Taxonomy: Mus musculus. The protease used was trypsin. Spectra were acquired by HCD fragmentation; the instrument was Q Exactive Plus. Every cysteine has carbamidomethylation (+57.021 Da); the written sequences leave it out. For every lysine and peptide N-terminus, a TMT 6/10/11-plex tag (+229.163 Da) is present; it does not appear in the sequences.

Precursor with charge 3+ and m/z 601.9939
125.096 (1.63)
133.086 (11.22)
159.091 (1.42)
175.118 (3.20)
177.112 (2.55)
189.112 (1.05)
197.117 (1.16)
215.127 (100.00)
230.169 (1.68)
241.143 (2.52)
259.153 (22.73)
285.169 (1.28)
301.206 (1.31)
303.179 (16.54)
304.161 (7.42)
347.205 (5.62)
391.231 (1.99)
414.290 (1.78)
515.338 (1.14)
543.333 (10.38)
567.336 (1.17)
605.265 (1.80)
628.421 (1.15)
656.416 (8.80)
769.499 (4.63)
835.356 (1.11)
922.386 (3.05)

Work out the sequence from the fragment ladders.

The precursor ion at m/z 601.9939 carries charge 3+, so its neutral mass is 1802.960 Da.

From the C-terminus, the y series, with water plus one proton (19.018) as its origin:
y1 175.118: +156.100 = R
y2 304.161: +129.043 = E
y4 605.265: +301.104 = a gap that fits D + W (order open)
y6 835.356: +230.091 = a gap that fits E + T, or M + V (order open)
y7 922.386: +87.030 = S
From the last y ion to the whole peptide (MH+): 881.58 = residues not identified by this step

b ions read from the N-terminal end; the starting point is a proton (1.007):
b1 301.206: +300.199 = A with the terminal +229.16
b2 414.290: +113.084 = L/I
b3 543.333: +129.043 = E
b4 656.416: +113.083 = L/I
b5 769.499: +113.083 = L/I

b 769.499 plus y 922.386 differs from the neutral mass plus two protons by 113.09 = L/I

Partial sequence: ALELLLS<gap 230.091><gap 301.104>ER. I and L are not distinguished.

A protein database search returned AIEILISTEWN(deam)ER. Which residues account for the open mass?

The gap of 230.091 is TE, calculated 230.090.
The gap of 301.104 is WN(deam), calculated 301.106.
Total: 1802.962 Da calculated, 1802.960 Da from the precursor.

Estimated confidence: firm
Marked peaks: 159.091 = immonium W; 175.118 = y1; 230.169 = whole tag; 301.206 = b1; 304.161 = y2; 414.290 = b2; 515.338 = a3; 543.333 = b3; 605.265 = y4; 628.421 = a4; 656.416 = b4; 769.499 = b5; 835.356 = y6; 922.386 = y7